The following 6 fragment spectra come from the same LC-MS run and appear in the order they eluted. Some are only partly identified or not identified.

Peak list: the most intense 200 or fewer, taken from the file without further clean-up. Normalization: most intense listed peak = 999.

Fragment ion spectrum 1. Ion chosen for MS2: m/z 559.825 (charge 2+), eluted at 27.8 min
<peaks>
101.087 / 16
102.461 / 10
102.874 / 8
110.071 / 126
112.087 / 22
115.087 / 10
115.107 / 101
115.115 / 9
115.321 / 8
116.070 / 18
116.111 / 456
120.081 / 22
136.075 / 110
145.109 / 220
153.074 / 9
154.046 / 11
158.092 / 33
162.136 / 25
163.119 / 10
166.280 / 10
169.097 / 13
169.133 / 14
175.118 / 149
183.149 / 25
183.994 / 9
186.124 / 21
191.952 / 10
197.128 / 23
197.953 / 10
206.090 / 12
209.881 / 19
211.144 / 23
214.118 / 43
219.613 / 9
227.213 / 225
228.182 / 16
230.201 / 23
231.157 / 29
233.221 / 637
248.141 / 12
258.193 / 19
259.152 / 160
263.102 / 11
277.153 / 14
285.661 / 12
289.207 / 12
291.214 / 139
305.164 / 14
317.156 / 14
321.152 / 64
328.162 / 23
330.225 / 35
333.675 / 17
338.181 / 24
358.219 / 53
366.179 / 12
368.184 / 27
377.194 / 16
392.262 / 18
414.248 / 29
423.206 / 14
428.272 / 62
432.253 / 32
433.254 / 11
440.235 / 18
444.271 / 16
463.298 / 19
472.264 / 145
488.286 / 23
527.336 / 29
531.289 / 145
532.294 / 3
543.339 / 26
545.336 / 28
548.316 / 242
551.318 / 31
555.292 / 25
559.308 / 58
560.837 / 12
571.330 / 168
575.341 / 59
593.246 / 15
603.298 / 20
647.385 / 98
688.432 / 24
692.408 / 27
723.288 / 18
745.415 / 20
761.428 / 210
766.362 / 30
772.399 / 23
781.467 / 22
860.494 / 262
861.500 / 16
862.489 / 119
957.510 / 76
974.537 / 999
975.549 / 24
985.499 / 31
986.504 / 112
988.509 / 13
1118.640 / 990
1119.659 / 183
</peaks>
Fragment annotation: prec = 1118.640; reporter = 116.111; y7 = 860.494; y4 = 548.316; whole tag = 145.109; y6 = 761.428; b4 = 571.330; b1 = 259.152; y1 = 175.118; y4-NH3 = 531.289; b3 = 472.264; immonium Y = 136.075; reporter = 115.107; y5 = 647.385; y2-NH3 = 321.152; b2 = 358.219; a2 = 330.225; y1-NH3 = 158.092; a1 = 231.157; a4 = 543.339; y2 = 338.181; immonium R-NH3 = 112.087; b6 = 781.467; y7 isotope = 861.500; a3 = 444.271; y3-H2O = 433.254; reporter = 115.115; y4-NH3 isotope = 532.294
Proposed peptides:
- (itraq4)-NVNVPLYR, 0.99
Intensity explained: 49%
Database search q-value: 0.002

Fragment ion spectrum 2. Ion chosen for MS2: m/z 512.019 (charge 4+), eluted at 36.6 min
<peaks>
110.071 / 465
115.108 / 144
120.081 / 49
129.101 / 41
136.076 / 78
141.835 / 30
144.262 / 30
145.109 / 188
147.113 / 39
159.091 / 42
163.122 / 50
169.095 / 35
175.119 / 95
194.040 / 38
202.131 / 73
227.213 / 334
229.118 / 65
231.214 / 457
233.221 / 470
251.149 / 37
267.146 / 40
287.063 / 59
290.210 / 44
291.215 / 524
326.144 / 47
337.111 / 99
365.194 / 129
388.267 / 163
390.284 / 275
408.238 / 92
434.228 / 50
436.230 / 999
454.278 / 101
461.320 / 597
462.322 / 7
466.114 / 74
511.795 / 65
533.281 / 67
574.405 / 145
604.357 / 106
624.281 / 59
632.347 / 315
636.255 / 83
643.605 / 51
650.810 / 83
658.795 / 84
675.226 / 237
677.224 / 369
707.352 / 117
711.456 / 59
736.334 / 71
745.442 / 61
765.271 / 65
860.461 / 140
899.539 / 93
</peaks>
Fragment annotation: b3 = 436.230; y3 = 461.320; y1 = 291.215; immonium H = 110.071; b5 = 632.347; y2 = 390.284; whole tag = 145.109; y4 = 574.405; reporter = 115.108; b7 = 860.461; b2 = 365.194; y11++ = 707.352; a5 = 604.357; y7 = 899.539; a3 = 408.238; b11-H2O++ = 658.795; y10++ = 650.810; immonium Y = 136.076; b1 = 202.131; b12++ = 736.334; b4 = 533.281; internal-LD = 229.118; b6 = 745.442; b10++ = 624.281; y5 = 711.456; internal-C(mmts)H = 287.063; internal-HTS = 326.144; internal-HI = 251.149; internal-AP = 169.095; y3 isotope = 462.322
Proposed peptides:
- (itraq4)-GYAPVLDC(mmts)HTSHIAVK(itraq4), 0.99
Intensity explained: 63%
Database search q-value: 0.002

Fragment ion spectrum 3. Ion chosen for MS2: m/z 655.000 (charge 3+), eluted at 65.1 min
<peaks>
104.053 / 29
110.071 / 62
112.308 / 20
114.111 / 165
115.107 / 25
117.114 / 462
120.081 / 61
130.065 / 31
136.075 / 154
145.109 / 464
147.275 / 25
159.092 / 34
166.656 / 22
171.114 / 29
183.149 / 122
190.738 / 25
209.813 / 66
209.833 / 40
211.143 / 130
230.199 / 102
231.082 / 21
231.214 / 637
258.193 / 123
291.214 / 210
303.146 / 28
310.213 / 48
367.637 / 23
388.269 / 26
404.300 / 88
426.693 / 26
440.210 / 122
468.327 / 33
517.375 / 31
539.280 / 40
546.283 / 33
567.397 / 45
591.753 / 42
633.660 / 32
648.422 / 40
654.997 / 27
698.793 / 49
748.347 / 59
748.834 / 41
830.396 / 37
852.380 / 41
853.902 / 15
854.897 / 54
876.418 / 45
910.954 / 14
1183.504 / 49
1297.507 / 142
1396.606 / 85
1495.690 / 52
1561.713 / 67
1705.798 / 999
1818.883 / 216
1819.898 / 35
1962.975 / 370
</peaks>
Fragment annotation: y15 = 1705.798; whole tag = 145.109; reporter = 117.114; prec = 1962.975; y1 = 291.214; reporter = 114.111; immonium Y = 136.075; y11 = 1297.507; internal-PI = 211.143; b1 = 258.193; internal-PI-CO = 183.149; y2 = 440.210; a1 = 230.199; y12 = 1396.606; y13++ = 748.347; y13 = 1495.690; y12++ = 698.793; internal-PIV = 310.213; b4 = 567.397; y10++ = 591.753; y3 = 539.280; y6 = 830.396; b3 = 468.327; prec+++ = 654.997; reporter = 115.107
Proposed peptides:
- (itraq4)-LPIVVDASGDGAYVC(mmts)K(itraq4) and a sodium ion in place of a proton (+21.982 Da), position not fixed by the fragments, 0.90

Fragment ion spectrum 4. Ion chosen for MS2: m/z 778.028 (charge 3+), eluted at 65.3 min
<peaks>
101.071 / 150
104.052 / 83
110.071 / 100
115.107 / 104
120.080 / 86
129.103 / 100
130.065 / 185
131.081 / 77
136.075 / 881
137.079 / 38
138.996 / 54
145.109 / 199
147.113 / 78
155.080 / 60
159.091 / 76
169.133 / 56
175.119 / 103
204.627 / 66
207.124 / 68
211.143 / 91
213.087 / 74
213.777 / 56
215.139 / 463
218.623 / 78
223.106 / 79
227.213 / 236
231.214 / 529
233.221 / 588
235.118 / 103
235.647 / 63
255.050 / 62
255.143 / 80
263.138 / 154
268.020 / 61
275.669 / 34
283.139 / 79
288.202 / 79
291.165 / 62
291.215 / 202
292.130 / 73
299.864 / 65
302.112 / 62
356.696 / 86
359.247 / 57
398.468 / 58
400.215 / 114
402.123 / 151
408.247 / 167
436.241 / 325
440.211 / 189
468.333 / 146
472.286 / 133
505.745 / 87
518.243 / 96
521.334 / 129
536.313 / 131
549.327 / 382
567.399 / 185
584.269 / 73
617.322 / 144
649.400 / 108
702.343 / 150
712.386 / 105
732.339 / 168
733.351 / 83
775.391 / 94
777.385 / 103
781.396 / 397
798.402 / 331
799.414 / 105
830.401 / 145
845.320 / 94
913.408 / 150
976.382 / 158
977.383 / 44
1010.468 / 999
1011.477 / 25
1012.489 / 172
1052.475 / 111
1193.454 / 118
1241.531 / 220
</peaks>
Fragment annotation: y8 = 1010.468; immonium Y = 136.075; b6-H2O = 781.396; b4 = 549.327; y6 = 798.402; b3 = 436.241; whole tag = 145.109; y8 2nd isotope = 1012.489; a3 = 408.247; immonium Q = 101.071; y7 = 913.408; y4 = 536.313; b6++ = 400.215; y5 = 649.400; b5 = 712.386; reporter = 115.107; y1 = 175.119; immonium H = 110.071; y8++ = 505.745; b5++ = 356.696; immonium F = 120.080; y2 = 288.202; b3++ = 218.623; immonium Y isotope = 137.079; y8 isotope = 1011.477
Proposed peptides:
- (itraq4)-GPHLYSYQDDPDC(mmts)LTFLR with an M+2 precursor, 0.98
Intensity explained: 43%
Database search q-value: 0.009

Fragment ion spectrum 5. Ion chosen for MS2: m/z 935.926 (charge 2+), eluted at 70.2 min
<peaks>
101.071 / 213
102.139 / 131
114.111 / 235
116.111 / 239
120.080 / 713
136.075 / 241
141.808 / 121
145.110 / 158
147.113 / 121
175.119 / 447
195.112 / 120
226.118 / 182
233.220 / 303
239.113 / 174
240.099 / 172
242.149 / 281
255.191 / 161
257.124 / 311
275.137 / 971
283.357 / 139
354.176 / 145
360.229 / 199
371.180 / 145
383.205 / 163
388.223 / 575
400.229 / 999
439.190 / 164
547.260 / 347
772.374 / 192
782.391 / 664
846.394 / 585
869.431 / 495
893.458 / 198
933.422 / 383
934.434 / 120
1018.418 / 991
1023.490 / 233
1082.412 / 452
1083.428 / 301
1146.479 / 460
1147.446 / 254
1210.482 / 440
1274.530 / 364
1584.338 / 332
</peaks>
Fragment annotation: y3 = 400.229; y9-CH4SO = 1018.418; immonium F = 120.080; y7 = 846.394; y8-CH4SO = 869.431; y10-CH4SO = 1146.479; y9 = 1082.412; y1 = 175.119; y10 = 1210.482; y8 = 933.422; y4 = 547.260; reporter = 116.111; reporter = 114.111; immonium Q = 101.071; y3-NH3 = 383.205; whole tag = 145.110; y8 isotope = 934.434
Proposed peptides:
- (itraq4)-FLQQQC(mmts)SPMAM(ox)PQR, 0.75
- (itraq4)-FLQQQC(mmts)SPM(ox)AMPQR, 0.15
The peaks do not settle the modification site.

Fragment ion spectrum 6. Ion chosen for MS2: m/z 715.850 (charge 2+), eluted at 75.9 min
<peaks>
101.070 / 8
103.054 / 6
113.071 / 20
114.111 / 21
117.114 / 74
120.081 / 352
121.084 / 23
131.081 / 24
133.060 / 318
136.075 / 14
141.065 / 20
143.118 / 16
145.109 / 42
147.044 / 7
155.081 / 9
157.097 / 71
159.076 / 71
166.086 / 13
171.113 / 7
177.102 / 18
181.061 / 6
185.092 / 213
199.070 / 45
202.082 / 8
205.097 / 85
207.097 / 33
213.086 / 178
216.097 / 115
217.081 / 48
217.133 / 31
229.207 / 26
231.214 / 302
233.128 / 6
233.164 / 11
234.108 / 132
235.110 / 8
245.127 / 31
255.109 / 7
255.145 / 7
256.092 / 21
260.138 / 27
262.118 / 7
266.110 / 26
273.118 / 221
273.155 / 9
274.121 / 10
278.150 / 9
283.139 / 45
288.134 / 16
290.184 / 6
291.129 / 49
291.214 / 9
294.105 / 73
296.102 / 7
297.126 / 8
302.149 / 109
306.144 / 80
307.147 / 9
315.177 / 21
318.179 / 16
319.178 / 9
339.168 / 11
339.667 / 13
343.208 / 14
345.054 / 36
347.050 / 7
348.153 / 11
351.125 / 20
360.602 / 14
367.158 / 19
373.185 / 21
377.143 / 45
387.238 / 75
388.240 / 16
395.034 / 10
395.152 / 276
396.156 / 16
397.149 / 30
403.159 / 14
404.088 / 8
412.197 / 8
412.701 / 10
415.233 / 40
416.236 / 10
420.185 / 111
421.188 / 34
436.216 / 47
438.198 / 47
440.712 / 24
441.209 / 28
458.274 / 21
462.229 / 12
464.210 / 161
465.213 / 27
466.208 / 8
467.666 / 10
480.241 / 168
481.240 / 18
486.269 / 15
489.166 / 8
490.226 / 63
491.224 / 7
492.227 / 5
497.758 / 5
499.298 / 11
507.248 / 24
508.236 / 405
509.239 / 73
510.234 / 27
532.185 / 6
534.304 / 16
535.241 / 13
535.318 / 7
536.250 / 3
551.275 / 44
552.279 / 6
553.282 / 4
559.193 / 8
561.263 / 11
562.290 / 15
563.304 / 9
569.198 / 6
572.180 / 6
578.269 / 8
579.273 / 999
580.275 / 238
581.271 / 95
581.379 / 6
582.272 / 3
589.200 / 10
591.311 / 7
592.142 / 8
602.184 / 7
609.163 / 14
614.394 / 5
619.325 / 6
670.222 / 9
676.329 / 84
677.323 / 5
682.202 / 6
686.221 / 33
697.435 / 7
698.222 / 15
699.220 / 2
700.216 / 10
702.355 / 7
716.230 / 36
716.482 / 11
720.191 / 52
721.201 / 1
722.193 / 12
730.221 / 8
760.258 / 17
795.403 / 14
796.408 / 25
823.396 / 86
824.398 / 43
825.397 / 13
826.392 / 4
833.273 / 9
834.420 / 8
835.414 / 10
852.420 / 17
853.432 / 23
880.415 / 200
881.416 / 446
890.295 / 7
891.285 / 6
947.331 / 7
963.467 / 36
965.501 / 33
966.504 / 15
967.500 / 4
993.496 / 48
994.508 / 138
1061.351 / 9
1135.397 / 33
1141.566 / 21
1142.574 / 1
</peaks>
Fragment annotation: b4 = 579.273; b3 = 508.236; immonium F = 120.081; y1 = 133.060; b2 = 395.152; b4 isotope = 580.275; y3-H2O = 273.118; b7 = 880.415; a3 = 480.241; y2 = 234.108; y2-H2O = 216.097; y4-H2O = 420.185; internal-PFG = 302.149; b6 = 823.396; internal-FG = 205.097; b5 = 676.329; internal-FGT = 306.144; reporter = 117.114; b1 = 294.105; b3 isotope = 509.239; internal-GT = 159.076; b3-H2O = 490.226; y3 = 291.129; b8 = 993.496; y2-NH3 = 217.081; y4 = 438.198; b2-H2O = 377.143; y5 = 551.275; b6 isotope = 824.398; whole tag = 145.109; internal-PFGI = 415.233; y4-H2O isotope = 421.188; a8 = 965.501; internal-PF-CO = 217.133; internal-PF = 245.127; a1 = 266.110; internal-GT-CO = 131.081; immonium F isotope = 121.084; reporter = 114.111; internal-APFG = 373.185; internal-GT-H2O = 141.065; a2 = 367.158; internal-FG-CO = 177.102; a3 isotope = 481.240; y8 = 852.420; internal-GI-CO = 143.118; internal-FGI = 318.179; internal-FGT-H2O = 288.134; b2 isotope = 396.156; a8 isotope = 966.504; a6 = 795.403; b6 2nd isotope = 825.397; b4-H2O = 561.263; internal-PFGI isotope = 416.236; y3-H2O isotope = 274.121; internal-FGT isotope = 307.147; y2 isotope = 235.110; internal-GI = 171.113; y5 isotope = 552.279; internal-PFGIFG = 619.325; y5 2nd isotope = 553.282; a8 2nd isotope = 967.500
Proposed peptides:
- (itraq4)-C(mmts)TIAPFGIFGTN, 0.99
Intensity explained: 62%
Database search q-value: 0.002

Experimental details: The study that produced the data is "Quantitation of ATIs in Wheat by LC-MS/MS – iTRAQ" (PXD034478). Organisms in this study: Triticum aestivum and Triticum turgidum subsp. durum. Amylase/trypsin inhibitors (ATIs) were silenced in common wheat (Bobwhite, by RNAi) and durum wheat (Svevo, by CRISPR-Cas9 editing), and controls and silenced lines were compared by several LC-MS/MS quantitation approaches. In this iTRAQ dataset each durum or common wheat repetition combined the control cultivar (two channels) and one silenced line (two channels) in a 4-plex, fractionated into 12 high-pH fractions. The digestion used trypsin. Instrument: Q Exactive HF.